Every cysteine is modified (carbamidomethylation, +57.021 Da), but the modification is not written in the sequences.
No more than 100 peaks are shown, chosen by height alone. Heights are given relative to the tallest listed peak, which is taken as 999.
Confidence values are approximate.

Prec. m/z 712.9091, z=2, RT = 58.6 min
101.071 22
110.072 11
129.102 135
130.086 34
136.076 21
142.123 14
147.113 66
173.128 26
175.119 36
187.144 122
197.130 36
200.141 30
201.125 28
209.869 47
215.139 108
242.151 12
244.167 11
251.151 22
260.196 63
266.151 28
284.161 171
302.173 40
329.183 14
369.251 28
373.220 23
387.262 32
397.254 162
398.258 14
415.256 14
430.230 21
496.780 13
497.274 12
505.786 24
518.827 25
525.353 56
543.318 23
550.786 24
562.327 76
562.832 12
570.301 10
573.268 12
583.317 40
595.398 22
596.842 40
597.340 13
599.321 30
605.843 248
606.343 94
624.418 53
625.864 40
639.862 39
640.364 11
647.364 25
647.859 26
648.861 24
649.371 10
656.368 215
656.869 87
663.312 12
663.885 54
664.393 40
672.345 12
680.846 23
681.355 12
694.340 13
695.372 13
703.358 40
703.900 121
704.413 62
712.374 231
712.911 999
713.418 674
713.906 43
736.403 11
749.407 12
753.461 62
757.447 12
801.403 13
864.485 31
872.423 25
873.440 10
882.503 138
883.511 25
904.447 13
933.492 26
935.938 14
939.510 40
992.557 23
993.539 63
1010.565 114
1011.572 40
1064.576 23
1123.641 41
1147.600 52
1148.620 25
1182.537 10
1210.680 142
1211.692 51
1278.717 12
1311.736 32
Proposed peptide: ITSLQEEVKHLK
Reliability: 99%
Modified residues: none
Chemical formula: C63H109N17O20
Observed mass: 1423.804 Da
Annotation: 147.113 -> y1 +K, 260.196 -> y2 +L, 397.254 -> y3 +H, 525.353 -> y4 +K, 624.418 -> y5 +V, 753.461 -> y6 +E, 882.503 -> y7 +E, 1010.565 -> y8 +Q, 505.786 -> y8^2+, 1123.641 -> y9 +L, 562.327 -> y9^2+, 1210.680 -> y10 +S, 605.843 -> y10^2+, 1311.736 -> y11 +T, 656.368 -> y11^2+, 215.139 -> b2 +IT, 302.173 -> b3 +S, 415.256 -> b4 +L, 543.318 -> b5 +Q, 672.345 -> b6 +E, 801.403 -> b7 +E, 583.317 -> b10^2+ +VKH, 1278.717 -> b11 +L, 639.862 -> b11^2+, 129.102 -> y1-H2O, 130.086 -> y1-NH3, 864.485 -> y7-H2O, 992.557 -> y8-H2O, 993.539 -> y8-NH3, 496.780 -> y8-H2O^2+, 497.274 -> y8-NH3^2+, 596.842 -> y10-H2O^2+, 647.364 -> y11-H2O^2+, 647.859 -> y11-NH3^2+, 197.130 -> b2-H2O, 284.161 -> b3-H2O, 1147.600 -> b10-H2O, 1148.620 -> b10-NH3, 187.144 -> a2, 387.262 -> a4, 703.900 -> precursor-H2O^2+, 712.911 -> precursor^2+, 173.128 -> int SL-CO, 201.125 -> int SL, 242.151 -> int LQ, 251.151 -> int HL, 329.183 -> int SLQ, 430.230 -> int TSLQ, 101.071 -> immonium Q, 110.072 -> immonium H, 398.258 -> y3 M+1, 562.832 -> y9^2+ M+1, 597.340 -> y10-H2O^2+ M+1, 606.343 -> y10^2+ M+1, 640.364 -> b11^2+ M+1, 656.869 -> y11^2+ M+1, 713.418 -> precursor^2+ M+1, 883.511 -> y7 M+1, 1011.572 -> y8 M+1, 1211.692 -> y10 M+1

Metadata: Origin (species): Homo sapiens. The protease here was trypsin. MS/MS fragmentation: HCD.